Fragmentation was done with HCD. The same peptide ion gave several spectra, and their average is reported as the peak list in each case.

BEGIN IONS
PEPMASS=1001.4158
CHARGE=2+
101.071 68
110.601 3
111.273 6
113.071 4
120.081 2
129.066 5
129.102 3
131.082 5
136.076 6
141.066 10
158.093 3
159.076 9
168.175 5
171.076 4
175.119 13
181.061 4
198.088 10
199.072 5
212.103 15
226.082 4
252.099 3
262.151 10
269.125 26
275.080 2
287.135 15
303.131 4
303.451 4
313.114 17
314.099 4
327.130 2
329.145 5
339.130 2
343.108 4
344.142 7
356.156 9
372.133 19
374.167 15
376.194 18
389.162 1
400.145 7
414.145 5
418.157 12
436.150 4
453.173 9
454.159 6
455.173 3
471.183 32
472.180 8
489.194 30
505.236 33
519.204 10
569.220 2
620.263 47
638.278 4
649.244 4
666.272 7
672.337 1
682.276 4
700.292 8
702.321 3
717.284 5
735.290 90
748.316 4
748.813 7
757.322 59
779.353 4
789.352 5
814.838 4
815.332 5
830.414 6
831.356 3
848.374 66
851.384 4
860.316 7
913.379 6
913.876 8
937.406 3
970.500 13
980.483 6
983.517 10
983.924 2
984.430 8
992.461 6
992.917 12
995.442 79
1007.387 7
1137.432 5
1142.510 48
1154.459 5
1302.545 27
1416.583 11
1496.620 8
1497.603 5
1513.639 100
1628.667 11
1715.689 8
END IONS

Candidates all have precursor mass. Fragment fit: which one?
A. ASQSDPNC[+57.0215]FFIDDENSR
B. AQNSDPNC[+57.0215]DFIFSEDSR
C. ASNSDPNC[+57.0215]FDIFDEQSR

ASQSDPNC[+57.0215]FFIDDENSR, option A. The b and y ions that match come to 25 for A, 4 for B and 4 for C.

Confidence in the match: confident, 99%
Fragment ions: 1513.639 -> y(12) | 735.290 -> y(6) | 995.442 -> y(8) | 101.071 -> immonium Q | 848.374 -> y(7) | 757.322 -> y(12)++ | 1142.510 -> y(9) | 620.263 -> y(5) | 505.236 -> y(4) | 471.183 -> b(5)-H2O | 489.194 -> b(5) | 1302.545 -> y(10) | 269.125 -> b(3)-H2O | 372.133 -> internal PNC[+57.0215] | 376.194 -> y(3) | 212.103 -> internal PN | 374.167 -> b(4) | 287.135 -> b(3) | 175.119 -> y(1) | 418.157 -> internal SQSD | 1416.583 -> y(11) | 1628.667 -> y(13) | 262.151 -> y(2) | 519.204 -> internal PNC[+57.0215]F | 141.066 -> b(2)-H2O | 356.156 -> b(4)-H2O | 159.076 -> b(2) | 913.876 -> y(15)-NH3++ | 700.292 -> b(7) | 472.180 -> b(5)-H2O isotope | 1715.689 -> y(14) | 1496.620 -> y(12)-NH3 | 1007.387 -> b(9) | 666.272 -> internal PNC[+57.0215]FF | 344.142 -> internal IDD | 860.316 -> b(8) | 748.813 -> y(12)-NH3++ | 913.379 -> y(15)-H2O++ | 131.082 -> a(2) | 1154.459 -> b(10) | 1497.603 -> b(13) | 1137.432 -> b(10)-NH3 | 815.332 -> y(13)++ isotope | 717.284 -> y(6)-H2O | 779.353 -> internal PNC[+57.0215]FFI | 303.131 -> internal SQS | 748.316 -> y(12)-H2O++ | 814.838 -> y(13)++ | 682.276 -> b(7)-H2O | 831.356 -> y(7)-NH3 | 455.173 -> internal C[+57.0215]FF | 158.093 -> y(1)-NH3 | 569.220 -> b(6)-NH3 | 120.081 -> immonium F | 327.130 -> internal DPN | 275.080 -> internal NC[+57.0215]